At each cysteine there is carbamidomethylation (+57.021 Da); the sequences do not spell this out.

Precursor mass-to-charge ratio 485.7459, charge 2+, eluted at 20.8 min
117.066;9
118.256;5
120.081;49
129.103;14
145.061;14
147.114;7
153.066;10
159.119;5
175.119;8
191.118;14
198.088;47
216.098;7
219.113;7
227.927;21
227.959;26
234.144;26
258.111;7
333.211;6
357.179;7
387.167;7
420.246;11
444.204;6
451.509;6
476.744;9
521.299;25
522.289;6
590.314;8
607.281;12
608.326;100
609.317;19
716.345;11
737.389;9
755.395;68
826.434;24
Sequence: GSAFSTSVSK - almost certain, 99%
Calculated monoisotopic mass: 969.4767 Da
Share of listed intensity explained: 75%
Backbone bonds with an ion: 8 of 9
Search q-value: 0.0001
Assignments:
ion	m/z
a2	117.066
imm F	120.081
y1-H2O	129.103
b2	145.061
y1	147.114
int AF-CO	191.118
b3-H2O	198.088
b3	216.098
int AF	219.113
y2	234.144
y3	333.211
y4	420.246
precursor-H2O++	476.744
y5	521.299
y6-H2O	590.314
y6	608.326
y7-H2O	737.389
y7	755.395
y8	826.434

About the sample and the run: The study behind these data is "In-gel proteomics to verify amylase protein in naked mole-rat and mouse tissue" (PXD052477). Species in the dataset: Mus musculus and Heterocephalus glaber. Sample conditions: extract: in-gel tryptic digest. Protease used: trypsin. Instrument = Orbitrap Exploris 480; fragmentation = HCD.